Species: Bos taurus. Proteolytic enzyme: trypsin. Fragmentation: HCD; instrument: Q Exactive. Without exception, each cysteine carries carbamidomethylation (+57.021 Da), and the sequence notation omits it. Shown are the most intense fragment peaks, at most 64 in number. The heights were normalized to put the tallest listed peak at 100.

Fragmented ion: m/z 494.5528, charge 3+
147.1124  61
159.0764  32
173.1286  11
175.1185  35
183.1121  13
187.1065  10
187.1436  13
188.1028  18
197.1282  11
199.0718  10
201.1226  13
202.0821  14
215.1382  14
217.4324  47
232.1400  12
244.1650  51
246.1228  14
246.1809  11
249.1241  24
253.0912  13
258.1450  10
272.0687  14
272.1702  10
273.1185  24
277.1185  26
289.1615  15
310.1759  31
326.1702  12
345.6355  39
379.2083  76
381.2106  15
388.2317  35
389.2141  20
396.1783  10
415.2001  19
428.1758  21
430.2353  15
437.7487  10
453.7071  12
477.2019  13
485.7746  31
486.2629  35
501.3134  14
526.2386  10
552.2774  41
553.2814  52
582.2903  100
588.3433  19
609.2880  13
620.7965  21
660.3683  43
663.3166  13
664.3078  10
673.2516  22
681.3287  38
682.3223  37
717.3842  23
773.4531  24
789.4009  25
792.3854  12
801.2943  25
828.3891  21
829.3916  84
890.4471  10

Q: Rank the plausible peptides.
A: SWHDM(ox)QVSNAYK
ID confidence: 95%
Alternative assignments: -

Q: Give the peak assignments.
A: y1 at 147.1124, a2 at 246.1228, y2 at 310.1759, y3 at 381.2106, y5 at 582.2903, b5 at 673.2516, y7-17 at 792.3854, b6 at 801.2943

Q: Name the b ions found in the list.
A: b5 and b6.

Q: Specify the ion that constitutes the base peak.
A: m/z 582.2903 is due to y5, that is, the last 5 residues (SNAYK), charge 1+.

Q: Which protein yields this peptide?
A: Tumor protein D52-like 2 (TPD52L2, Q3SYU8), residues 96 to 107.